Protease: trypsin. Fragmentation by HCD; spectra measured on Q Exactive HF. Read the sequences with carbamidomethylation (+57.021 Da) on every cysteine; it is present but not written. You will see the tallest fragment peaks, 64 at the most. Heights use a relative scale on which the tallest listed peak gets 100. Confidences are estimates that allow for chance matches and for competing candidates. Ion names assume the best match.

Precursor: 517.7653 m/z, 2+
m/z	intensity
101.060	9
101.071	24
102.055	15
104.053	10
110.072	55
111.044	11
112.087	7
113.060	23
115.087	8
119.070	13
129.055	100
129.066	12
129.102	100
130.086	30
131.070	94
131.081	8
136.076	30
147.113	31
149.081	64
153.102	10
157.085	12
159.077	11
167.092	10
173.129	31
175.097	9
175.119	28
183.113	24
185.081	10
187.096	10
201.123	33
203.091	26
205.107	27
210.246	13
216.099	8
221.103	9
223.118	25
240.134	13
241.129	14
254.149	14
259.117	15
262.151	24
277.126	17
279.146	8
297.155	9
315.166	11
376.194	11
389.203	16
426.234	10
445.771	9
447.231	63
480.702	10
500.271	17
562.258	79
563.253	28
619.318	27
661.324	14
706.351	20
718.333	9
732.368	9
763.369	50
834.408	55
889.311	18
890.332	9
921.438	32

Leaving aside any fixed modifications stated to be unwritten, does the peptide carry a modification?
None to report.

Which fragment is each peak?
175.119 -> y1 +R | 262.151 -> y2 +S | 447.231 -> y4 +GQ | 619.318 -> y6 +TA | 706.351 -> y7 +S | 763.369 -> y8 +G | 834.408 -> y9 +A | 921.438 -> y10 +S | 201.123 -> b2 +LS | 183.113 -> b2-18 | 254.149 -> b3-18 | 173.129 -> a2 | 216.099 -> internal-SAG | 101.071 -> imm(Q) | 112.087 -> imm(R-17)

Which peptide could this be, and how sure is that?
LSAGSTAGQSR [high, 99%]

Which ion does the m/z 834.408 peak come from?
m/z 834.408, ion y9, the last 9 residues (AGSTAGQSR), charge 1+.

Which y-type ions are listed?
y1, y2, y4, y6, y7, y8, y9 and y10.